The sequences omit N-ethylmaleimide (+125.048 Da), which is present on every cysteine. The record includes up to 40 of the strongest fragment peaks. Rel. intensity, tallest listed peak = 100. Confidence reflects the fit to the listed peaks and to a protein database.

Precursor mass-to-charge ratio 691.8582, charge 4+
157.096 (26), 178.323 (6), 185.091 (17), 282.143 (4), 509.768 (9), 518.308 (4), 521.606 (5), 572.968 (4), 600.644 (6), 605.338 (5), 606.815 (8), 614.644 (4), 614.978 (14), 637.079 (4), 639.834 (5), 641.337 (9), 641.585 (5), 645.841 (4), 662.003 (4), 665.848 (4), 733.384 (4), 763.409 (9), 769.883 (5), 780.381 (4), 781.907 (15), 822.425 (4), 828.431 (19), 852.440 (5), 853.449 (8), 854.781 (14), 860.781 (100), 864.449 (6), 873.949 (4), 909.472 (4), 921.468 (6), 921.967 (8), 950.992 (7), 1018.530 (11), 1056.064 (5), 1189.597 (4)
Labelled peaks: 518.308 is y4; 605.338 is y5; 763.409 is y7; 921.468 is y9; 1018.530 is y10; 509.768 is y10++; 1189.597 is y12; 1056.064 is y21++; 733.384 is y22+++; 828.431 is y25+++; 860.781 is y26+++; 645.841 is y26++++; 185.091 is b2; 282.143 is b3; 864.449 is b9; 873.949 is b18++; 950.992 is b20++; 157.096 is a2
Top candidate: SPPPSTSPLPHVGAHLGNPGTASSFVPR
Certainty: 90%
Elemental formula: C123H190N36O37
Monoisotopic mass: 2763.4093 Da
Share of listed intensity explained: 63%
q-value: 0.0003
Measured neutral mass: 2763.404 Da
Order taken from the database: S1-P2, P4-T6, P8-L9, P10-L16, G17-N18, A22-S23, F25-R28

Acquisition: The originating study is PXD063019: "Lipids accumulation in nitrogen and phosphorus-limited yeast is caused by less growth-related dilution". The study's record names Yarrowia lipolytica and Rhodotorula toruloides. Conditions of this sample: strain: IFO0880; material: cells; method: label-free data-dependent acquisition, Orbitrap Fusion Lumos. Digest: trypsin. Ions fragmented via HCD.